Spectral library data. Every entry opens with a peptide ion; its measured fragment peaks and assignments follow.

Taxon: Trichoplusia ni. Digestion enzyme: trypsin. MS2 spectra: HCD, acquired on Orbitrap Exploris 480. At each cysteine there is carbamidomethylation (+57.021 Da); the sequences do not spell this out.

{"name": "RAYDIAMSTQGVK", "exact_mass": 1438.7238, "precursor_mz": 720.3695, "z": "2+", "mz_array": [129.103,130.087,136.077,147.114,187.537,210.027,212.022,230.081,246.183,272.109,303.204,311.608,411.207,414.237,431.264,433.207,444.193,487.234,506.239,597.786,619.331,690.363,702.856,711.866,784.927,793.412,821.403,833.373,868.423,908.433,934.510,981.488,991.471,1009.483,1035.528,1109.560,1137.549,1194.565,1265.639,1293.637], "intensity_array": [62,60,23,88,12,52,12,17,27,13,59,11,13,16,13,12,12,14,77,19,39,62,15,39,13,17,64,15,11,47,28,26,15,32,28,19,36,100,54,27], "label": ["y1-H2O","y1-NH3","imm Y","y1","","","","","y2","","y3","","b7++","y4-NH3","y4","","","","b4","b11++","","b6","","precursor-NH3++","","a7","b7","","","b8","y9","a9","b9-H2O","b9","","","b10","b11","y12-H2O","b12"]}
Confidence: 99%

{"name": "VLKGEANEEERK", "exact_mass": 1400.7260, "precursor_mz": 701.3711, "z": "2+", "mz_array": [129.103,185.166,213.161,242.188,303.216,304.163,315.168,386.204,398.278,432.259,522.245,527.324,531.250,561.303,586.293,586.786,595.298,598.360,628.322,637.327,643.328,651.840,683.856,690.347,692.368,692.866,747.330,787.367,804.390,875.427,915.383,933.396,1004.471,1043.481,1044.471,1061.492,1171.576,1172.564,1189.588,1302.671], "intensity_array": [91,30,10,11,5,2,2,2,5,8,3,4,22,5,6,13,93,2,3,7,3,26,2,4,5,7,3,2,12,23,2,13,12,5,7,100,2,3,36,2], "label": ["y1-H2O","a2","b2","internal LK","y2","","internal KGE","internal KGEA","b4","y3","y9-H2O++","b5","y9++","y4","y10-H2O++","y10-NH3++","y10++","b6","b11++","","y11-NH3++","y11++","","y5","precursor-H2O++","precursor-NH3++","","y6-NH3","y6","y7","","","y8","y9-H2O","y9-NH3","y9","y10-H2O","y10-NH3","y10","y11"]}
Confidence: 99%